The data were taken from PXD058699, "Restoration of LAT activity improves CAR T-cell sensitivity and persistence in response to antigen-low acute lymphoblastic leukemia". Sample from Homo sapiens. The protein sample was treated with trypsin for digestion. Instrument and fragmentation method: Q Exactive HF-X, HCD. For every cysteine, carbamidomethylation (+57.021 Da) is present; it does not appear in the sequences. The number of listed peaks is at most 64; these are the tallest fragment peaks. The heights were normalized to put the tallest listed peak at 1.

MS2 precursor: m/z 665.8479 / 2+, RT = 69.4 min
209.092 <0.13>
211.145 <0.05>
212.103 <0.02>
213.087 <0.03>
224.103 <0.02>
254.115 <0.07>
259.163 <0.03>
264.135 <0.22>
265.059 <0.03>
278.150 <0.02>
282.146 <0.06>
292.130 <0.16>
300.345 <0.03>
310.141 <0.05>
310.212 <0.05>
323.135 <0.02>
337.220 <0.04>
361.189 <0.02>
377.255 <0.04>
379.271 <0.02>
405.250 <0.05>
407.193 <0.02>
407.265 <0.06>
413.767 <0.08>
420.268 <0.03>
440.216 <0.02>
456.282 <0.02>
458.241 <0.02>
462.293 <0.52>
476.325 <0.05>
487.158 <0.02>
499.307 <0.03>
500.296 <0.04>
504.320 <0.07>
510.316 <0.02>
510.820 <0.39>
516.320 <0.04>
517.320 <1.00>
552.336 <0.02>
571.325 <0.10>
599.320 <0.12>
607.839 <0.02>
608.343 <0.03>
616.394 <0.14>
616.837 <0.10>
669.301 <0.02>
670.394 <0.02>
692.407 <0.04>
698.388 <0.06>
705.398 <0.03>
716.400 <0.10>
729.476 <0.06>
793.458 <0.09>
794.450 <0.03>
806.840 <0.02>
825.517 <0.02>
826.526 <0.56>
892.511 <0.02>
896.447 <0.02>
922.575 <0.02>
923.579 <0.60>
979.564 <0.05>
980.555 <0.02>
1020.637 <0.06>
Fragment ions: y4 at 420.27 | y5 at 517.32 | y6 at 616.39 | y7 at 729.48 | y8 at 826.53 | y8++ at 413.77 | y9 at 923.58 | y9++ at 462.29 | y10 at 1020.64 | y10++ at 510.82 | y5-NH3 at 500.30 | y8-NH3++ at 405.25 | y11-H3PO4++ at 552.34 | b2-H3PO4 at 213.09 | b3-H3PO4 at 310.14 | b4-H3PO4 at 407.19 | b4-H2O at 487.16 | b7-H3PO4 at 716.40 | int(PL) at 211.15 | int(PLV) at 310.21 | int(PPLV) at 407.27 | int(PPPLV) at 504.32
Top candidate: ET[Phospho]PPPLVPPAAR[Label:13C(6)], 0.99
Molecular formula: C51[13C]6H94N15O19P
Error: +1.7 ppm
Explained intensity: 67%
Bonds covered: 7 of 11
Protein match: Methylosome protein WDR77 (WDR77, Q9BQA1)
Position in protein: 4-15
Organism: Homo sapiens
Observed mass: 1329.681 Da
Residues whose order the peaks leave open: E1-T2, P9-R12